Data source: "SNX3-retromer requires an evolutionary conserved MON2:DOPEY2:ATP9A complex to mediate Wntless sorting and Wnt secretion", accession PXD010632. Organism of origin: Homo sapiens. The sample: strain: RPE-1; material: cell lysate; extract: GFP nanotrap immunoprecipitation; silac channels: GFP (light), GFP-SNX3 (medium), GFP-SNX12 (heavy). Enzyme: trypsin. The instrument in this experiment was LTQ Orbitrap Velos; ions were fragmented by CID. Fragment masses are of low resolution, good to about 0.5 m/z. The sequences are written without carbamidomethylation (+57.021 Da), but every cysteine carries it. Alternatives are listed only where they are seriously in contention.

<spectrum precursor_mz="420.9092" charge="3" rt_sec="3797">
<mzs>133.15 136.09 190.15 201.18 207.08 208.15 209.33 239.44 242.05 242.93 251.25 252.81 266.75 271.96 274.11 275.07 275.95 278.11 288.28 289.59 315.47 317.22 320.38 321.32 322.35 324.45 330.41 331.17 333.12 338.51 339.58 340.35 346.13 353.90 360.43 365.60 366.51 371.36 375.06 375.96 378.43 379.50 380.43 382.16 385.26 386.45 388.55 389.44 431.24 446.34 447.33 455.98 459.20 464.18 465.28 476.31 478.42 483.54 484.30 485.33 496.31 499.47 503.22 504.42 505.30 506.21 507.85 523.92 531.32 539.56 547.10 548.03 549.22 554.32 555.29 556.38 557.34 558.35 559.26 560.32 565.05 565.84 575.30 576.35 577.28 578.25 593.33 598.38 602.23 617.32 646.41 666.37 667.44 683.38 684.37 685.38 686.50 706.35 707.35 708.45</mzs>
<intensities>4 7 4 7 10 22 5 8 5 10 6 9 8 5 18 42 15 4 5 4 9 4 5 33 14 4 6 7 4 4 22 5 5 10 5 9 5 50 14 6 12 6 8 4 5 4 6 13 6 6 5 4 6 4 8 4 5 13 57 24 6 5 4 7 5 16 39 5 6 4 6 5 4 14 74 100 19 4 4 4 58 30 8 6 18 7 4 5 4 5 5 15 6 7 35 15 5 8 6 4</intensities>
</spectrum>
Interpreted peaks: imm(Y) at 136.09 | y2 at 208.15 | y3 at 321.32 | b6 2+ at 353.90 | y7 2+ at 378.43 | b7-H2O 2+ at 380.43 | b7 2+ at 389.44 | y4 at 484.30 | y4 isotope at 485.33 | b4 at 506.21 | y5 at 555.29 | y10 2+ at 565.05 | b5 at 577.28 | b5 isotope at 578.25 | y6-H2O at 666.37 | y6-H2O isotope at 667.44 | y6 at 684.37 | y6 isotope at 685.38 | b6 at 706.35
Match: MK(+4.03)EIAEAYLGK(+4.03)
How sure: 0.99
Calculated monoisotopic mass: 1259.7035 Da
Cleavages seen: 7 of 10
Protein match: Heat shock cognate 71 kDa protein (HSPA8, P11142)
Location: 127-137
Order taken from the database: K2-I4, G10-K11